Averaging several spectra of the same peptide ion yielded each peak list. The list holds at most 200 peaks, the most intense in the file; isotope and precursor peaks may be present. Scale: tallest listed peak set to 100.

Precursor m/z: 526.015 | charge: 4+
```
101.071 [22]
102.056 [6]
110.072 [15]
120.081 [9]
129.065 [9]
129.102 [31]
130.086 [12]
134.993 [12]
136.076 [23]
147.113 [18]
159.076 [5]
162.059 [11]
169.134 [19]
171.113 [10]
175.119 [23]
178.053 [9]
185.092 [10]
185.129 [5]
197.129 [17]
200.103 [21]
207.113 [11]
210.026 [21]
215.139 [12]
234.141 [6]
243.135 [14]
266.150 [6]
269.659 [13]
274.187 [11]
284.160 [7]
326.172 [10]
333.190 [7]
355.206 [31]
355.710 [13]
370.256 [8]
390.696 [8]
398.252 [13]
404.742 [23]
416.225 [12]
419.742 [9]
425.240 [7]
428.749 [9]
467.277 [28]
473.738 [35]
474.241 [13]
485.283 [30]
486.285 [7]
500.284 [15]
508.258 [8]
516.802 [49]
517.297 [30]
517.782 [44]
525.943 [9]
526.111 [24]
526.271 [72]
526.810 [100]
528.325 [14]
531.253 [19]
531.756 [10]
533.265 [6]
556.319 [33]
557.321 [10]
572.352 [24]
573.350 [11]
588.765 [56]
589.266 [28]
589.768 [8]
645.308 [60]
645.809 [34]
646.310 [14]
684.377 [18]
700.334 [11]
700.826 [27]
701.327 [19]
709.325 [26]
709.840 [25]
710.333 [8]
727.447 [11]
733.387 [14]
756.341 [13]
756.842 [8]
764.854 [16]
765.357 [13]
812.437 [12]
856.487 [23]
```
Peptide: RGAISAQQLDDDRAAAESAR
Conf.: 99%
Molecular formula: C83H141N31O33 | Explained intensity: 40% | Backbone bonds with an ion: 12 of 19 | Protein: Uncharacterized protein YhiI (yhiI, P37626) | Order not shown by the fragments: R1-I4, R13-A15, A16-E17, S18-A19
Peak identities: {"645.308": "y12++", "588.765": "y11++", "473.738": "y9++", "645.809": "y12++ 13C", "556.319": "b6", "485.283": "b5", "589.266": "y11++ 13C", "467.277": "b5-H2O", "700.826": "y13-NH3++", "175.119": "y1", "101.071": "Imm-Q", "701.327": "y13-NH3++ 13C", "531.253": "y10++", "684.377": "b7", "764.854": "y14-NH3++", "528.325": "a6", "646.310": "y12++ 13C2", "765.357": "y14-NH3++ 13C", "474.241": "y9++ 13C", "398.252": "b4", "269.659": "b6-H2O++", "812.437": "b8", "416.225": "y8++", "700.334": "y13-H2O++", "557.321": "b6 13C", "531.756": "y10++ 13C", "589.768": "y11++ 13C2", "370.256": "a4", "486.285": "b5 13C", "333.190": "y3", "102.056": "Imm-E", "533.265": "y5", "234.141": "b5-H2O++"}

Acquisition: Sample from Escherichia coli. Dissociation method: HCD.